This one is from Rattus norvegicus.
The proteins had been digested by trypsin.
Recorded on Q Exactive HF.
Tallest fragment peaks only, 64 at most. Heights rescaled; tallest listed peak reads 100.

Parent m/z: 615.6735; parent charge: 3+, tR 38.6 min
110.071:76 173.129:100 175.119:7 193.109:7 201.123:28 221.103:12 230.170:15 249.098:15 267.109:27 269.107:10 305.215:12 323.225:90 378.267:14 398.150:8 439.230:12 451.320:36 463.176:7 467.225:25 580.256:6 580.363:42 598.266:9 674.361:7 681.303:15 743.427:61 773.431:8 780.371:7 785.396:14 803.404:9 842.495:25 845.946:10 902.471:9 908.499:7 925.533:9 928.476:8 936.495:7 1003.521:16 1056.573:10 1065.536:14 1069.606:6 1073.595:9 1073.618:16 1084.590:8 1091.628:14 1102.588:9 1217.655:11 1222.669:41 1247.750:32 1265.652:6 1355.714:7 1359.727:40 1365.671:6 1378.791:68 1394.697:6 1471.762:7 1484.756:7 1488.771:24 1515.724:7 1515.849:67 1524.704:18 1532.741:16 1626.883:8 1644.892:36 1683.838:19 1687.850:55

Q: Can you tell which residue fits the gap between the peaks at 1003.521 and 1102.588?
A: With a residue mass of 99.068, valine (V) matches the gap of 99.067.

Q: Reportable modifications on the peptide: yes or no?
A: Yes (a TMTpro tag on the N-terminus and a TMTpro tag on K10).

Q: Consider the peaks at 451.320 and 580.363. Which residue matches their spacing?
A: The gap equals 129.043 and corresponds to glutamate (E), which has a residue mass of 129.043.

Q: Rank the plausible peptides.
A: [+304.2071]-TVEHMTVYEK[+304.2071] [high]

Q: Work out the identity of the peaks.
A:
110.071 → imm. H
305.215 → intact tag
378.267 → a1
398.150 → internal-EHM
451.320 → y1
580.363 → y2
743.427 → y3
842.495 → y4
902.471 → b5
925.533 → y5-H2O
1003.521 → b6
1056.573 → y6-H2O
1102.588 → b7
1265.652 → b8
1394.697 → b9

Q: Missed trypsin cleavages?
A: It has none.

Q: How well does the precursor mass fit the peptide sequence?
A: That is an error of -0.7 ppm, since the calculated m/z is 615.6739.